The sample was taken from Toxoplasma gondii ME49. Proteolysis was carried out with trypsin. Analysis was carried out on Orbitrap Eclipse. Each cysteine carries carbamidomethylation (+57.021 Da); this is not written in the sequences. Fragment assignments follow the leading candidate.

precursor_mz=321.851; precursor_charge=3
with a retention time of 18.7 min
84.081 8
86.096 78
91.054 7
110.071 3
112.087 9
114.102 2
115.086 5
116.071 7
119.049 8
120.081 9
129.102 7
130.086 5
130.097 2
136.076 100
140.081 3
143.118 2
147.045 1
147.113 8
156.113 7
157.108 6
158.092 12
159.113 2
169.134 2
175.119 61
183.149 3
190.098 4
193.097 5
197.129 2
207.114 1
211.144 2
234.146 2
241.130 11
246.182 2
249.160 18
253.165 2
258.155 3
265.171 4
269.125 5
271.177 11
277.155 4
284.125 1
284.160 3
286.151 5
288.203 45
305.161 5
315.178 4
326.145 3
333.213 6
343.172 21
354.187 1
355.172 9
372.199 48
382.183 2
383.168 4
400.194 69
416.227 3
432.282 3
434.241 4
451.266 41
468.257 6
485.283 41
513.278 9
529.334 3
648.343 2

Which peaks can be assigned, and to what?
136.076: immonium Y, 86.096: immonium L/I, 400.194: b4, 175.119: y1, 372.199: a4, 288.203: y2, 451.266: y3, 485.283: a5, 343.172: b3, 249.160: int(LY-CO), 158.092: y1-NH3, 271.177: y2-NH3, 513.278: b5, 112.087: immonium R-NH3, 157.108: y1-H2O, 269.125: b2-NH3, 286.151: b2, 383.168: b4-NH3, 277.155: int(LY), 315.178: a3, 434.241: y3-NH3, 258.155: a2, 326.145: b3-NH3, 382.183: b4-H2O

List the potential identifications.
{"REGGLYLR": 0.99}